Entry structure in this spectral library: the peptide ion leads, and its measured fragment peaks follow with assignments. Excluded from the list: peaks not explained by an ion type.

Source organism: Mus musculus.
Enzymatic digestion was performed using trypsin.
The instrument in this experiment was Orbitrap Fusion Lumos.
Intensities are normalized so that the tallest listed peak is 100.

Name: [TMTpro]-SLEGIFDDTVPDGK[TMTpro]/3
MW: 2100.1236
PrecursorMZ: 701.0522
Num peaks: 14
102.056 20 immonium E
120.081 94 immonium F
270.110 19 int. PDG
305.216 26 tag ion
360.716 24 y4^2
433.311 36 y1-H2O
451.321 33 y1
508.344 47 y2
623.371 33 y3
634.371 20 b3
691.397 100 b4
720.422 69 y4
776.486 23 a5
804.487 57 b5
Confidence: very strong

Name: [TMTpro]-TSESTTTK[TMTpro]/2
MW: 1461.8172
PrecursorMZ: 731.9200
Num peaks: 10
305.217 81 tag ion
406.264 71 b1
451.324 100 y1
552.371 85 y2
622.336 72 b3
653.414 72 y3
709.374 65 b4
810.427 63 b5
841.495 69 y5
911.467 70 b6
Confidence: very strong

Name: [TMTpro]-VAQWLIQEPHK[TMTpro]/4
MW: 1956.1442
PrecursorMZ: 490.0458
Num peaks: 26
101.072 22 immonium Q
110.072 20 immonium H
159.092 100 immonium W
207.125 5 int. PH-CO
235.121 11 int. PH
240.099 5 int. QE-H2O
242.151 7 int. IQ
258.110 5 int. QE
272.177 12 int. WL-CO
294.694 33 y2^2
300.174 10 int. WL
305.216 18 tag ion
343.221 27 y3^2
376.290 17 a1
398.739 10 y4-H2O^2
404.285 56 b1
451.322 33 y1
463.263 9 y5-NH3^2
475.323 50 b2
528.314 6 y6^2
575.388 10 a3
588.386 19 y2
603.381 45 b3
685.433 43 y3
789.457 5 b4
796.464 5 y4-H2O
Confidence: very strong

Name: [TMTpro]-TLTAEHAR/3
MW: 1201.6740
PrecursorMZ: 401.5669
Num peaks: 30
102.055 17 immonium E
110.072 46 immonium H
145.098 10 int. TA-CO
173.094 6 int. TA
175.120 44 y1
192.112 18 y3^2
209.104 8 int. HA
246.157 25 y2
247.629 12 y4-H2O^2
249.099 11 int. EH-H2O
267.110 9 int. EH
305.215 23 tag ion
320.138 6 int. AEH-H2O
338.148 11 int. AEH
366.191 12 y3-NH3
378.269 12 a1
383.217 41 y3
406.264 100 b1
491.356 7 a2
494.247 8 y4-H2O
501.340 7 b2-H2O
512.259 28 y4
519.349 39 b2
566.275 6 y5-NH3
583.296 46 y5
602.386 15 b3-H2O
620.396 16 b3
684.345 23 y6
691.434 5 b4
797.431 7 y7
Confidence: very strong